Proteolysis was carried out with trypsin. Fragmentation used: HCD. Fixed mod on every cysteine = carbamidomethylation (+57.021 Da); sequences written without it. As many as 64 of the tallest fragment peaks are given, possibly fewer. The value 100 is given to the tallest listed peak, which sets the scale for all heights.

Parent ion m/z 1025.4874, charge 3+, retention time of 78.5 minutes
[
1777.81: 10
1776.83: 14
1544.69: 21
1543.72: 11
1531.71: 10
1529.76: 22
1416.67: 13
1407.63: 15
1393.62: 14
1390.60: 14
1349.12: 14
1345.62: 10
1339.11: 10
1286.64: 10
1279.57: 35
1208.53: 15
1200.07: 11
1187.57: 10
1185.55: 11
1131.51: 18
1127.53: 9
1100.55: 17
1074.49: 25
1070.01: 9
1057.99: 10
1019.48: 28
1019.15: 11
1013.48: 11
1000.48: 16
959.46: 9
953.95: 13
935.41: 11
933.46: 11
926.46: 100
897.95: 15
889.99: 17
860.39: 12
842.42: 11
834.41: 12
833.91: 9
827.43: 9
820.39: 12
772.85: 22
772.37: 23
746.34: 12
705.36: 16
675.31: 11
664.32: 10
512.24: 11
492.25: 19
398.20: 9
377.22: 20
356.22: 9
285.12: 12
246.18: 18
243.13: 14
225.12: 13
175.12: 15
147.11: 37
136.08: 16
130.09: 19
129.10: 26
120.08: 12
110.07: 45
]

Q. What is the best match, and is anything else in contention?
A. [+42.0106]-GADINYANVDGLTALHQACIDDNVDMVK (prob. 0.90)

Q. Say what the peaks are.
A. y1 +K at 147.11; y2 +V at 246.18; y3 +M at 377.22; y4 +D at 492.25; y6 +NV at 705.36; y7 +D at 820.39; y8 +D at 935.41; y10 +CI at 1208.53; y11 +A at 1279.57; y12 +Q at 1407.63; y13 +H at 1544.69; y13^2 at 772.85; y18^2 at 1000.48; y19^2 +D at 1057.99; y22^2 +ANV at 1200.07; b16^2 at 834.41; b22^2 at 1185.55; y1-18 at 129.10; y1-17 at 130.09; y12-17 at 1390.60; p-18^3 at 1019.48; imm H at 110.07; imm Y at 136.08